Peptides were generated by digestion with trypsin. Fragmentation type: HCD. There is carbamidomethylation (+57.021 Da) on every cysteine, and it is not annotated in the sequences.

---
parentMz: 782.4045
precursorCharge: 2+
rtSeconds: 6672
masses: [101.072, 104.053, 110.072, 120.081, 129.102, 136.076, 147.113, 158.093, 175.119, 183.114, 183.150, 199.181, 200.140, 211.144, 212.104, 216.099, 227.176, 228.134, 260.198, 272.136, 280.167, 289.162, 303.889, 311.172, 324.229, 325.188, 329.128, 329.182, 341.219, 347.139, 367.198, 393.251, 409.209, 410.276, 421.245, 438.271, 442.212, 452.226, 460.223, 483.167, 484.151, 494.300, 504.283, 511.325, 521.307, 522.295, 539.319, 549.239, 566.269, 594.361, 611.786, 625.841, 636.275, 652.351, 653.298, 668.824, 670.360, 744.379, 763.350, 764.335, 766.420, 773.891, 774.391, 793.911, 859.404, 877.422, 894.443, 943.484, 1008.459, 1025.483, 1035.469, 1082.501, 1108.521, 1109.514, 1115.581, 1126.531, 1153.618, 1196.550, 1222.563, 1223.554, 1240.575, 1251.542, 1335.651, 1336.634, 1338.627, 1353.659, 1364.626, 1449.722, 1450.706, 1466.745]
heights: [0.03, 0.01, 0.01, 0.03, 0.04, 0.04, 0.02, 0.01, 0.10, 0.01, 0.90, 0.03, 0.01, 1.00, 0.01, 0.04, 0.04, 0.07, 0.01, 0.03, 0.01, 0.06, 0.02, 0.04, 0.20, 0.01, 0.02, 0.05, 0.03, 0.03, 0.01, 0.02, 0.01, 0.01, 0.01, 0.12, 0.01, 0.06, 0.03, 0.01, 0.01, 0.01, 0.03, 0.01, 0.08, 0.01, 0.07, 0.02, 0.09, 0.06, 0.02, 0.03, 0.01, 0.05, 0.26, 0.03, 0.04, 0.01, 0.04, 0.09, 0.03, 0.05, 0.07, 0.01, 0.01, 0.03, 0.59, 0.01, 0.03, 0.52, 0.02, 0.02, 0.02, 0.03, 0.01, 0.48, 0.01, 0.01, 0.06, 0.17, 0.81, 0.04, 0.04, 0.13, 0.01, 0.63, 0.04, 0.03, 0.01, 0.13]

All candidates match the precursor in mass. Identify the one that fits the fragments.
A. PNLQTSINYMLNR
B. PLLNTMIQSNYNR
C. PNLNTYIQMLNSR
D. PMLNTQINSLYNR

B; PLLNTMIQSNYNR.

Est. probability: 99%
Fragment annotation: 101.072 Q immonium, 104.053 M immonium, 136.076 Y immonium, 158.093 y1-NH3, 175.119 y1, 183.150 a2, 199.181 int. LL-CO, 200.140 int. LN-CO, 211.144 b2, 216.099 int. NT, 227.176 int. LL, 228.134 int. LN, 272.136 y2-NH3, 289.162 y2, 311.172 int. LNT-H2O, 324.229 b3, 329.128 int. NTM-H2O, 329.182 int. LNT, 341.219 int. LLN, 347.139 int. NTM, 410.276 a4, 421.245 b4-NH3, 438.271 b4, 452.226 y3, 460.223 int. LNTM, 511.325 a5, 521.307 b5-H2O, 522.295 b5-NH3, 539.319 b5, 549.239 y4-NH3, 566.269 y4, 611.786 y10-H2O^2+, 636.275 y5-NH3, 652.351 b6-H2O, 653.298 y5, 668.824 y11-NH3^2+, 670.360 b6, 763.350 y6-H2O, 764.335 y6-NH3, 766.420 b7-NH3, 773.891 precursor-NH3^2+, 774.391 precursor-NH3^2+ iso1, 877.422 y7-NH3, 894.443 y7, 1008.459 y8-NH3, 1025.483 y8, 1108.521 y9-H2O, 1109.514 y9-NH3, 1126.531 y9, 1222.563 y10-H2O, 1223.554 y10-NH3, 1240.575 y10, 1335.651 y11-H2O, 1336.634 y11-NH3, 1353.659 y11, 1449.722 y12-NH3, 1466.745 y12